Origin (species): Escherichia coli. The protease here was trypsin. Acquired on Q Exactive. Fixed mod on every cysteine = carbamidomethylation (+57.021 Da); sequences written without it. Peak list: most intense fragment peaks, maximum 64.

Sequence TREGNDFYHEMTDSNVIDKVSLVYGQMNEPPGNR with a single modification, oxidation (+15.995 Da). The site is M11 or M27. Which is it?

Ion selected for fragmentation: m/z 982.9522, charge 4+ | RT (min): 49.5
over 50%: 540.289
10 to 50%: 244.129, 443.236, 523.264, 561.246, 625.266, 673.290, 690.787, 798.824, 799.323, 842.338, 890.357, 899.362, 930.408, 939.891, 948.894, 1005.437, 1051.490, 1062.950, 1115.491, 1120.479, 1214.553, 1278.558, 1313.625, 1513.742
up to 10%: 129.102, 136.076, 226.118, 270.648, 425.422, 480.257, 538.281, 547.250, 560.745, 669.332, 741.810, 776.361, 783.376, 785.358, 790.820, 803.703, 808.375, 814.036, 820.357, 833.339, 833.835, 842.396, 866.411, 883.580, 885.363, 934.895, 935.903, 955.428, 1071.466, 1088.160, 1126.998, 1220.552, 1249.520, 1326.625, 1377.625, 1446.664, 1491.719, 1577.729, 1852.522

The site is M27, that is, TREGNDFYHEMTDSNVIDKVSLVYGQM(ox)NEPPGNR. M27 accounts for b15²⁺ at 899.362, b16²⁺ at 948.894 and y11 at 1278.558, which M11 cannot do.

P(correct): 99%
Fragment matches:
| m/z | ion |
|---|---|
| 136.076 | imm. Y |
| 244.129 | int DK |
| 270.648 | y5²⁺ |
| 443.236 | y4 |
| 523.264 | y5-NH3 |
| 540.289 | y5 |
| 560.745 | b9²⁺ |
| 625.266 | b10²⁺ |
| 669.332 | y6 |
| 673.290 | b6 |
| 690.787 | b11²⁺ |
| 783.376 | y7 |
| 798.824 | b13²⁺ |
| 799.323 | b13²⁺ iso1 |
| 820.357 | b7 |
| 833.339 | b14-H2O²⁺ |
| 833.835 | b14-H2O²⁺ iso1 |
| 842.338 | b14²⁺ |
| 866.411 | y8-CH4SO |
| 890.357 | b15-H2O²⁺ |
| 899.362 | b15²⁺ |
| 930.408 | y8 |
| 939.891 | b16-H2O²⁺ |
| 948.894 | b16²⁺ |
| 1005.437 | b17²⁺ |
| 1051.490 | y10-CH4SO |
| 1062.950 | b18²⁺ |
| 1115.491 | y10 |
| 1120.479 | b9 |
| 1126.998 | b19²⁺ |
| 1214.553 | y11-CH4SO |
| 1249.520 | b10 |
| 1278.558 | y11 |
| 1313.625 | y12-CH4SO |
| 1377.625 | y12 |
| 1513.742 | y14-CH4SO |
| 1577.729 | y14 |